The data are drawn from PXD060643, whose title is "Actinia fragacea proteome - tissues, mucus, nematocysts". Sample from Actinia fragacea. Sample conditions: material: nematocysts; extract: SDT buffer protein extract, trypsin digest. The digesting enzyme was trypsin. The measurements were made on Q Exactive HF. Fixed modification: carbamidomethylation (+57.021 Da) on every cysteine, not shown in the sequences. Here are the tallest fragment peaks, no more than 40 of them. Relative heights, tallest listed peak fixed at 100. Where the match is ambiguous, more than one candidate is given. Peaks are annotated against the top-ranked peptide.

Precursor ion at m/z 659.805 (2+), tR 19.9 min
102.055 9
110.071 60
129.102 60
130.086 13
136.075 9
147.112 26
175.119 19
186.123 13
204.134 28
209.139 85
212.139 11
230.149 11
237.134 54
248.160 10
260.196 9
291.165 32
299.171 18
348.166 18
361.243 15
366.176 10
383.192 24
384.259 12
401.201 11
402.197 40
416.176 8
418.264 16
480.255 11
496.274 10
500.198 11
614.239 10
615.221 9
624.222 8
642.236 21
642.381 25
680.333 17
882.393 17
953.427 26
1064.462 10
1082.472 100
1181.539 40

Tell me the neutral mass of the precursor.
It is 1317.595 Da, since (m/z − 1.00728) × 2 gives that value.

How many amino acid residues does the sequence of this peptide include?
The peptide has 12 residues.

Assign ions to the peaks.
y1 +R at 175.12, y4 +AYA at 480.26, y6 +AE at 680.33, y8 +SD at 882.39, y9 +A at 953.43, y10 +E at 1082.47, y11 +V at 1181.54, b2 +HV at 237.13, b3 +E at 366.18, y10-H2O at 1064.46, b3-H2O at 348.17, a2 at 209.14, imm. E at 102.06, imm. H at 110.07, imm. Y at 136.08

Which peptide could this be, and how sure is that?
HVEASDAEAYAR - 99%

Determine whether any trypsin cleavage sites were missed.
It has none.

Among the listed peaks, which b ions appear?
b2 and b3.

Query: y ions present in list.
y1, y4, y6, y8, y9, y10 and y11.

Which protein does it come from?
Ras-related protein Rab-21 (LOC116289400, A0A6P8HAK0, Actinia tenebrosa), residues 131 to 142.